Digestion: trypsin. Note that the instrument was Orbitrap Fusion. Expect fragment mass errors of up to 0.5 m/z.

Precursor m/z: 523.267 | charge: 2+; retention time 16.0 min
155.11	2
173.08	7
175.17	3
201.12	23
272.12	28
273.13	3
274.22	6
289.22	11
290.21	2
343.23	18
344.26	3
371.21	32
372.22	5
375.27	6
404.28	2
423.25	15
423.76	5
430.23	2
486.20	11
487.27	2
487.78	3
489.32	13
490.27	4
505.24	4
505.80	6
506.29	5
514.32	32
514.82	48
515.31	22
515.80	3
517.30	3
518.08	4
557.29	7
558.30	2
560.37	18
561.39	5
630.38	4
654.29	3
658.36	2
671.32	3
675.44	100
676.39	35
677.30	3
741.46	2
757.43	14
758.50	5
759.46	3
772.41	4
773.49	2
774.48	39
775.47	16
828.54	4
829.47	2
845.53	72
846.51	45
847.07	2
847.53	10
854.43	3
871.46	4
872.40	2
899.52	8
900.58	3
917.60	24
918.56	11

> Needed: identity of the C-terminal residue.
The residue is arginine (R).

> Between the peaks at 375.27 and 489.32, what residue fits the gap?
Peak-to-peak difference 114.05; matches asparagine (N), residue mass 114.04.

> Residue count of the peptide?
Peptide length = 10 residues.

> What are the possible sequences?
AEAVDANTVR (0.99)

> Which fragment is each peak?
175.17 [y1]; 274.22 [y2]; 375.27 [y3]; 489.32 [y4]; 560.37 [y5]; 675.44 [y6]; 774.48 [y7]; 845.53 [y8]; 423.25 [y8 2+]; 487.78 [y9 2+]; 201.12 [b2]; 272.12 [b3]; 371.21 [b4]; 486.20 [b5]; 557.29 [b6]; 671.32 [b7]; 772.41 [b8]; 871.46 [b9]; 658.36 [y6-NH3]; 757.43 [y7-NH3]; 828.54 [y8-NH3]; 654.29 [b7-NH3]; 854.43 [b9-NH3]; 173.08 [a2]; 343.23 [a4]; 514.32 [prec-H2O 2+]; 372.22 [b4 13C]; 487.27 [b5 13C]; 490.27 [y4 13C]; 558.30 [b6 13C]; 561.39 [y5 13C]; 676.39 [y6 13C]; 758.50 [y7-NH3 13C]; 773.49 [b8 13C]; 775.47 [y7 13C]; 829.47 [y8-NH3 13C]; 846.51 [y8 13C]; 872.40 [b9 13C]

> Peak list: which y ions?
y1, y2, y3, y4, y5, y6, y7, y8 and y9.

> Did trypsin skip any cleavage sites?
No missed sites.

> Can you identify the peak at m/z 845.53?
It is y8 at m/z 845.53: the last 8 residues (AVDANTVR), charge 1+.

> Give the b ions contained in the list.
b2, b3, b4, b5, b6, b7, b8 and b9.